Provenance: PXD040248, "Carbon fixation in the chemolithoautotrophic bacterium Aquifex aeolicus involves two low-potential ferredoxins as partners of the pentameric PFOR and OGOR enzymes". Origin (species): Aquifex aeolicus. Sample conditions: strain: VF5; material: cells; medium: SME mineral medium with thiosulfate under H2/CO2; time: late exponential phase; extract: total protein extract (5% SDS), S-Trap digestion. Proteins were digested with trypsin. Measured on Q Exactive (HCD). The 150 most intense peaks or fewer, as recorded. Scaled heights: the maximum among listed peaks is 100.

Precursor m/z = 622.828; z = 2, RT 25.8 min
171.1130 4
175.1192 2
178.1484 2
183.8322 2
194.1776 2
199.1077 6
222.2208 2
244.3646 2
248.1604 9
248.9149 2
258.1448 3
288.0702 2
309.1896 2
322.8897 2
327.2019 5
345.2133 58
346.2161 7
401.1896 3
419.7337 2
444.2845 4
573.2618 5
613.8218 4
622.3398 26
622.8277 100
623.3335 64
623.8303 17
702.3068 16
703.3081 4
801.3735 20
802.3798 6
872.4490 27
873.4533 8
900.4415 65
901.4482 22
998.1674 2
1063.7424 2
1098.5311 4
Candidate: RESAEEVVPTK (secure, 99%)
Mods: none
Monoisotopic mass: 1243.6408 Da
Cleavages seen: 5 of 10
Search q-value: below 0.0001
Taxon: Aquifex aeolicus
Observed mass: 1243.641 Da
Order not shown by the fragments: R1-E5, T10-K11
Peak labels: 248.1604 [y2 +TK], 345.2133 [y3 +P], 444.2845 [y4 +V], 573.2618 [b5], 702.3068 [b6 +E], 801.3735 [b7 +V], 401.1896 [b7²⁺], 900.4415 [b8 +V], 327.2019 [y3-H2O], 872.4490 [a8], 613.8218 [p-H2O²⁺], 622.8277 [p²⁺], 171.1130 [internal PT-CO], 199.1077 [internal PT], 346.2161 [y3 13C], 623.3335 [p²⁺ 13C], 623.8303 [p²⁺ 13C2], 703.3081 [b6 13C], 802.3798 [b7 13C], 873.4533 [a8 13C], 901.4482 [b8 13C]